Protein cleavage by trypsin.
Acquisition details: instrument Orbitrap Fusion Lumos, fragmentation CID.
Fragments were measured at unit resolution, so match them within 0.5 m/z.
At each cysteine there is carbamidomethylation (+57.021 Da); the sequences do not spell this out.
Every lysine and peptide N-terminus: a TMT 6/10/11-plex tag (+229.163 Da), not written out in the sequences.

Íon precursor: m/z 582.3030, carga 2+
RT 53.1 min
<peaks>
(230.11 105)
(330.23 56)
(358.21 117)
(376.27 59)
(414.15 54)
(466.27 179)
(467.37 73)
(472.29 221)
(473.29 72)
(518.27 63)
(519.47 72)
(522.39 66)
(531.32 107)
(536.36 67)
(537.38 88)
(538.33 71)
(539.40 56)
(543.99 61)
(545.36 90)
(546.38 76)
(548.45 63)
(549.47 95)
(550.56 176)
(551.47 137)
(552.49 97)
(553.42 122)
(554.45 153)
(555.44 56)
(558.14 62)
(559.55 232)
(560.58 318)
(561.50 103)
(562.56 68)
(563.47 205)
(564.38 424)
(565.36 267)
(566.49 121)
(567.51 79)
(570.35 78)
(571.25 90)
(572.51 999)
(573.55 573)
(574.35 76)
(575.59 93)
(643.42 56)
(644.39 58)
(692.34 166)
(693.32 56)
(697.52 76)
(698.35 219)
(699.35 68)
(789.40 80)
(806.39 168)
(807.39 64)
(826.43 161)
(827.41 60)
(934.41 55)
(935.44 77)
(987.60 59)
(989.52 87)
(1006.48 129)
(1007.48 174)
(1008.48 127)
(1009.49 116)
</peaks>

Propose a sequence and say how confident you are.
QNPEQYR
Reliability: 98%

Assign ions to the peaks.
- a1, 330.23
- b1, 358.21
- y3, 466.27
- y3 iso1, 467.37
- b2, 472.29
- b2 iso1, 473.29
- y5, 692.34
- y5 iso1, 693.32
- b4, 698.35
- b4 iso1, 699.35
- y6-NH3, 789.40
- y6, 806.39
- y6 iso1, 807.39
- b5, 826.43
- b5 iso1, 827.41
- b6, 989.52

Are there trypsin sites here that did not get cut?
Zero.